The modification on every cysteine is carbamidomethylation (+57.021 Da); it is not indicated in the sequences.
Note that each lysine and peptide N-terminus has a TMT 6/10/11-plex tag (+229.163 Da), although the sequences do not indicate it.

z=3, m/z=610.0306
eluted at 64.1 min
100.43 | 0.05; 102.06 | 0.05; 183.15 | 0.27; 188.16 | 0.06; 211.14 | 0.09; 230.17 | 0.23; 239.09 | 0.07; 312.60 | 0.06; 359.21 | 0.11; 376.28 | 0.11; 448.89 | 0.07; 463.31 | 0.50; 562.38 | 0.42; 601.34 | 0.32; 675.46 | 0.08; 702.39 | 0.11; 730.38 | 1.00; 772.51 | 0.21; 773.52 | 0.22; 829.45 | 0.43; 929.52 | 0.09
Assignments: y1 +K at 376.28 | y2 +S at 463.31 | y3 +V at 562.38 | y4 +I at 675.46 | y5 +P at 772.51 | b1 +E at 359.21 | b3 +LE at 601.34 | b4 +E at 730.38 | b5 +V at 829.45 | a4 at 702.39 | int PI-CO at 183.15 | int PI at 211.14 | imm. E at 102.06 | tag ion at 230.17
Match: ELEEVVQPIVSK [secure, 99%]
PTMs: only the fixed ones
Elemental formula: C77[13C]8H144N16[15N]2O25
Cleavages seen: 9 of 11
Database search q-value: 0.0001
From protein: Endoplasmic reticulum chaperone BIP (hspa5, Q7SZD3)
Location: 620-631
Species: Danio rerio
Observed mass: 1827.070 Da
Residues whose order the peaks leave open: L2-E3, V6-Q7

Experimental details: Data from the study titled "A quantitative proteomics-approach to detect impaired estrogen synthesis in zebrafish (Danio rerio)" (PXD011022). Sample organism: Danio rerio. Recorded for this sample: material: liver; time: 21 days exposure. Protein cleavage by trypsin. Tandem mass spectra were obtained on Q Exactive.